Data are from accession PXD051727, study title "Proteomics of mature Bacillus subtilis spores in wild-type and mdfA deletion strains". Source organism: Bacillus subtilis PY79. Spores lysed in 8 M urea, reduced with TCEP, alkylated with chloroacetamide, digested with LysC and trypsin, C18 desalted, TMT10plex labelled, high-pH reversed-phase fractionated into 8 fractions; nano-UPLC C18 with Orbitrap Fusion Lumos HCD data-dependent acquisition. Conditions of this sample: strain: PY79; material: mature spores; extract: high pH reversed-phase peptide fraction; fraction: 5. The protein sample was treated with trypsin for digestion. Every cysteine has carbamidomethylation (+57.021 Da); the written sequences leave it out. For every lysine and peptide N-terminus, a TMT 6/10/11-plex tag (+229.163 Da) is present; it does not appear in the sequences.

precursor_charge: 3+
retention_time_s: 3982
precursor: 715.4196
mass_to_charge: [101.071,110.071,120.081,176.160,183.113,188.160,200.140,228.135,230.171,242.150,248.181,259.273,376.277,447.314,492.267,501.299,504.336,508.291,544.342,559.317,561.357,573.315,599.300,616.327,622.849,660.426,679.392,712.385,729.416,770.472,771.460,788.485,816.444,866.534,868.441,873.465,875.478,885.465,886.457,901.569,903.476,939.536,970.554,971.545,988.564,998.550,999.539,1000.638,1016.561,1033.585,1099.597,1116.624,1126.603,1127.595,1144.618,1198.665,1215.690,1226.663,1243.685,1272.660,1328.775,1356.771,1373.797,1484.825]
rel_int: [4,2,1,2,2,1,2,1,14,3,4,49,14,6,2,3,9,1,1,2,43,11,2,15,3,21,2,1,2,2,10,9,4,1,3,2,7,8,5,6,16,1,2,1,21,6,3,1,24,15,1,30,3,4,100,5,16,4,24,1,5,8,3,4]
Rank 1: RDDLSSLQVLQVGGAK
Certainty: 99%
PTMs: only the fixed ones
Molecular formula: C87[13C]8H164N24[15N]2O29
Precursor error: +0.1 ppm
Backbone bonds with an ion: 14 of 15
Protein match: 2,3-dihydroxybenzoate-AMP ligase (dhbE, P40871)
Position in protein: 294-309
Order not fixed by the main ion series: R1-D2
Peaks accounted for:
1144.618: b8
561.357: y4
1116.624: a8
1243.685: b9
1016.561: b7
660.426: y5
988.564: a7
903.476: b6
1215.690: a9
616.327: b3
230.171: cleaved tag
376.277: y1
771.460: y6-NH3
504.336: y3
788.485: y6
885.465: b6-H2O
1356.771: b10
875.478: a6
901.569: y7
998.550: b7-H2O
447.314: y2
1328.775: a10
886.457: b6-NH3
816.444: b5
101.071: imm. Q
1484.825: b11
1127.595: b8-NH3
1226.663: b9-NH3
501.299: b2
999.539: b7-NH3
242.150: b2-H2O++
1126.603: b8-H2O
200.140: internal QV-CO
729.416: b4
599.300: b3-NH3
1000.638: y8
712.385: b4-NH3
228.135: internal QV